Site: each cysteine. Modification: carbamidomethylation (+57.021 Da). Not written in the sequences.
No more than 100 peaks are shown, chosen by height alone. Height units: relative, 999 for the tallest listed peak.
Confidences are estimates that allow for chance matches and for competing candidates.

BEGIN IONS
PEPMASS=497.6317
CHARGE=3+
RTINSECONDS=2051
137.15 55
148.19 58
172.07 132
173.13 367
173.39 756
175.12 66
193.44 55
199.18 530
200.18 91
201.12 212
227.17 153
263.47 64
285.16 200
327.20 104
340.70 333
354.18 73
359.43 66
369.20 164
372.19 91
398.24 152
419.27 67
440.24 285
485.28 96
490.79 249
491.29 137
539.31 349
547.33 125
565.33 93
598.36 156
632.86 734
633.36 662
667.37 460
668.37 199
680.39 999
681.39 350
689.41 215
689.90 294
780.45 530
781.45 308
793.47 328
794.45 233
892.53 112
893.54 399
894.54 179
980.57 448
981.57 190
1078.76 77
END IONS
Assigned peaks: 175.12 = y1, 369.20 = y3, 440.24 = y4, 539.31 = y5, 667.37 = y6, 780.45 = y7, 893.54 = y8, 980.57 = y9, 490.79 = y9²⁺, 547.33 = y10²⁺, 632.86 = y12²⁺, 689.41 = y13²⁺, 227.17 = b2, 398.24 = b4, 598.36 = b6, 199.18 = a2, 172.07 = int(GN), 173.13 = int(LS-CO), 201.12 = int(LS), 285.16 = int(LGN), 200.18 = a2 iso1, 491.29 = y9²⁺ iso1, 633.36 = y12²⁺ iso1, 668.37 = y6 iso1, 689.90 = y13²⁺ iso1, 781.45 = y7 iso1, 894.54 = y8 iso1, 981.57 = y9 iso1
Putative IDs:
* LLGNLSLIQVAHGR (99%)
Chemical formula: C66H115N21O18 | From protein: Precorrin-6Y C(5,15)-methyltransferase [decarboxylating] (cobL, A0A0D8FXS5) | Precursor neutral mass: 1489.873 Da | Stretches of unproven order: G3-N4, H12-G13

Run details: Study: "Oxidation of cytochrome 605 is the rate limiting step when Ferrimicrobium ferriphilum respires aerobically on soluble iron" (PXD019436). The sample material stems from Ferrimicrobium acidiphilum DSM 19497. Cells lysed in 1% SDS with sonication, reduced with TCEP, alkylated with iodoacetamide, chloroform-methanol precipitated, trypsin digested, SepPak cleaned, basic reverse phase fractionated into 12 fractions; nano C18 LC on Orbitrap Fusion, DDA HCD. Experimental condition: run type: fraction series; strain: DSM 19497; material: cells; fraction: basic reverse phase fraction 06. The sample was digested using trypsin. Instrument: Orbitrap Fusion (fragmentation by HCD).